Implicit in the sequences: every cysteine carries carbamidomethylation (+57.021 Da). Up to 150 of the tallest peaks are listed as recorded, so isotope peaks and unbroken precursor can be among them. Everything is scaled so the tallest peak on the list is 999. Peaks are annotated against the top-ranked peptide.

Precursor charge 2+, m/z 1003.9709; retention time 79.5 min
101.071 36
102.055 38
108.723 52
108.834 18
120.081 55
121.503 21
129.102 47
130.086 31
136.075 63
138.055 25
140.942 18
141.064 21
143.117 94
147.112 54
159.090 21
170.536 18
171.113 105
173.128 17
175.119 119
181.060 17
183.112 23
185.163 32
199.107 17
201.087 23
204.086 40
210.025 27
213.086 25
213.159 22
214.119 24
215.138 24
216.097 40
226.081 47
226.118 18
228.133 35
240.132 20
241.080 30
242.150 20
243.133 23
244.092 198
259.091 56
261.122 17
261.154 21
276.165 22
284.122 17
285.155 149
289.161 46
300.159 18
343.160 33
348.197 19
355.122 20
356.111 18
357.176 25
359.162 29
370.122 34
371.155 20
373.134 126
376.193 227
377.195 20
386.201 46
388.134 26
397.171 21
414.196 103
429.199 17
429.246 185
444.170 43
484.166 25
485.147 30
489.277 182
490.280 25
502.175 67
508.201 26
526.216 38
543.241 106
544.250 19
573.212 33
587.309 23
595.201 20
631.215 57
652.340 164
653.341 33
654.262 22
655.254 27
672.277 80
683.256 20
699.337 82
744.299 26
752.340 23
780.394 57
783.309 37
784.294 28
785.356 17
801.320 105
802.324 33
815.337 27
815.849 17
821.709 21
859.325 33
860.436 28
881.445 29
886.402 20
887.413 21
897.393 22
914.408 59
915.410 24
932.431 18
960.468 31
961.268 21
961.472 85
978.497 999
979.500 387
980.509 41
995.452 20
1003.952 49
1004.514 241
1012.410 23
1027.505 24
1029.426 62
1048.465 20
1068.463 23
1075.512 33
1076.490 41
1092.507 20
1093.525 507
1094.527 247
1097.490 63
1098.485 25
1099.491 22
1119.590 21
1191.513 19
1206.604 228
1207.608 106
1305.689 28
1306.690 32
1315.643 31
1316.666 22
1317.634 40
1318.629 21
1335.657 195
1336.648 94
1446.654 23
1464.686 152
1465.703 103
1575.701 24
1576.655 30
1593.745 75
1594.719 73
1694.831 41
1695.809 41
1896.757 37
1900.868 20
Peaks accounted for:
978.50 → y8
1093.53 → y9
979.50 → y8 M+1
1094.53 → y9 M+1
1206.60 → y10
376.19 → y3
244.09 → internal-NE
1335.66 → y11
489.28 → y4
652.34 → y5
1464.69 → y12
285.16 → b3
373.13 → internal-NEE
175.12 → y1
543.24 → b5
1207.61 → y10 M+1
171.11 → b2
801.32 → b7
414.20 → b4
143.12 → a2
961.47 → y8-NH3
672.28 → b6
1593.75 → y13
502.18 → internal-NEEE
136.08 → immonium Y
1029.43 → b9
914.41 → b8
780.39 → y6
259.09 → internal-EE
226.08 → internal-NE-H2O
289.16 → y2
386.20 → a4
980.51 → y8 M+2
1076.49 → y9-NH3
216.10 → internal-NE-CO
1317.63 → y11-H2O
526.22 → b5-NH3
102.06 → immonium E
783.31 → b7-H2O
101.07 → immonium Q
370.12 → internal-EEE-H2O
802.32 → b7 M+1
343.16 → internal-VNE
1075.51 → y9-H2O
653.34 → y5 M+1
241.08 → internal-EE-H2O
881.45 → y7
359.16 → y3-NH3
784.29 → b7-NH3
655.25 → b6-NH3
388.13 → internal-EEE
213.09 → internal-DP
490.28 → y4 M+1
1575.70 → y13-H2O
215.14 → internal-EL-CO
915.41 → b8 M+1
214.12 → internal-VN
243.13 → internal-EL
1012.41 → b9-NH3
897.39 → b8-NH3
654.26 → b6-H2O
397.17 → b4-NH3
1318.63 → y11-H2O M+1
995.45 → parent-NH3²⁺
377.20 → y3 M+1
355.12 → internal-NEE-H2O
544.25 → b5 M+1
199.11 → internal-PT
Candidate peptides:
1. AVNEEEELDPTQYLSNR (very high)
Modified residues: none; Elemental formula: C84H131N23O34; Precursor error: +2.2 ppm; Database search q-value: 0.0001; Organism: Marchantia polymorpha; Measured neutral mass: 2005.927 Da; Residues whose order the peaks leave open: A1-V2

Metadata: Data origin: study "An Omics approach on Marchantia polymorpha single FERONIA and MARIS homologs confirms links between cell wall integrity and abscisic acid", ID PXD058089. Organism of origin: Marchantia polymorpha. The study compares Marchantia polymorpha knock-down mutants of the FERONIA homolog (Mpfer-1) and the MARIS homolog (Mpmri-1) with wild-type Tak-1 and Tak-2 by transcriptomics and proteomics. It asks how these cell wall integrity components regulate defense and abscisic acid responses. Digestion was done with trypsin. Instrument = Q Exactive Plus; fragmentation = HCD.